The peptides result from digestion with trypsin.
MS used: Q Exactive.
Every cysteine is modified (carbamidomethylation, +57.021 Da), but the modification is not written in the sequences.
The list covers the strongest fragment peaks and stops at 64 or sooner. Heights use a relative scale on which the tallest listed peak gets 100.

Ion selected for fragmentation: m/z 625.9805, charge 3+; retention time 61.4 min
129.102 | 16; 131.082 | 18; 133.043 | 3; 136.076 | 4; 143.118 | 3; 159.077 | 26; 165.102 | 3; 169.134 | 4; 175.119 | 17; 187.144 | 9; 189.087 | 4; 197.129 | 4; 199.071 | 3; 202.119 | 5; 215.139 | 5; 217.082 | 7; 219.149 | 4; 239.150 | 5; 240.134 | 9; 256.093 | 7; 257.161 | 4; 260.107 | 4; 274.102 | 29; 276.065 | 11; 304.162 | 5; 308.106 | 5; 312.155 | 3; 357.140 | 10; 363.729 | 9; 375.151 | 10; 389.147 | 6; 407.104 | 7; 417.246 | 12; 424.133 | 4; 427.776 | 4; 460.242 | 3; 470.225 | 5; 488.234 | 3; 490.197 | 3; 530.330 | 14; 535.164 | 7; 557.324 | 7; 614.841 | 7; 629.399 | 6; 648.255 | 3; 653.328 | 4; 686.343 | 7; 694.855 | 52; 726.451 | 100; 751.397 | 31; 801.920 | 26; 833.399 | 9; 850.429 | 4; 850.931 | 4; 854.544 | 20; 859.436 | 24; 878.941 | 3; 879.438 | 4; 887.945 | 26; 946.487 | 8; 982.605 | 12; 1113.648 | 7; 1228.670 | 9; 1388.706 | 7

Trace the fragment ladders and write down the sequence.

With m/z 625.9805 and charge 3+, the precursor has a neutral mass of 1874.920 Da.

y-ion series, C-terminus onward, starting at 19.018 (water plus a proton):
y1 175.119: +156.101 = R
y2 304.162: +129.043 = E
y3 417.246: +113.084 = L/I
y4 530.330: +113.084 = L/I
y5 629.399: +99.069 = V
y6 726.451: +97.052 = P
y7 854.544: +128.093 = K
y8 982.605: +128.061 = Q
y9 1113.648: +131.043 = M
y10 1228.670: +115.022 = D
y11 1388.706: +160.036 = C(+57.02)
From the last y ion to the intact peptide (MH+): 487.22 = a stretch that the mass alone does not identify

b ions: N-terminus first, starting mass one proton (1.007):
b2 159.077: +158.070 = a gap, perhaps A + S, or G + T
b3 274.102: +115.025 = D
b4 375.151: +101.049 = T
b5 488.234: +113.083 = L/I

Sequence with mass gaps: {158.070}DTLCDMQKPVLLER. Leu and Ile weigh the same, so both are written L.

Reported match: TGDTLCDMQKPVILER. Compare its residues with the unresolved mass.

- TG: calculated 158.069, observed 158.070
Whole peptide: calculated 1874.923 Da, measured 1874.920.

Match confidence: 99%
Peak labels: a2 at 131.082, C(cam) immonium at 133.043, b2 at 159.077, int. PV-CO at 169.134, y1 at 175.119, int. TL-CO at 187.144, int. DT-CO at 189.087, int. PV at 197.129, int. DT-H2O at 199.071, int. TL at 215.139, int. DT at 217.082, b3-H2O at 256.093, int. QK at 257.161, int. MQ at 260.107, b3 at 274.102, int. CD at 276.065, y2 at 304.162, b4-H2O at 357.140, y6 2+ at 363.729, b4 at 375.151, int. LCD at 389.147, int. CDM at 407.104, y3 at 417.246, y7 2+ at 427.776, a5 at 460.242, b5-H2O at 470.225, b5 at 488.234, int. DTLC at 490.197, y4 at 530.330, int. CDMQ at 535.164, y9 2+ at 557.324, y10 2+ at 614.841, y5 at 629.399, y11-NH3 2+ at 686.343, y11 2+ at 694.855, y6 at 726.451, y12 2+ at 751.397, y13 2+ at 801.920, y14-H2O 2+ at 850.429, y14-H2O 2+ 13C at 850.931, y7 at 854.544, y14 2+ at 859.436, y15-H2O 2+ at 878.941, y15-NH3 2+ at 879.438, y15 2+ at 887.945, y8 at 982.605, y9 at 1113.648, y10 at 1228.670, y11 at 1388.706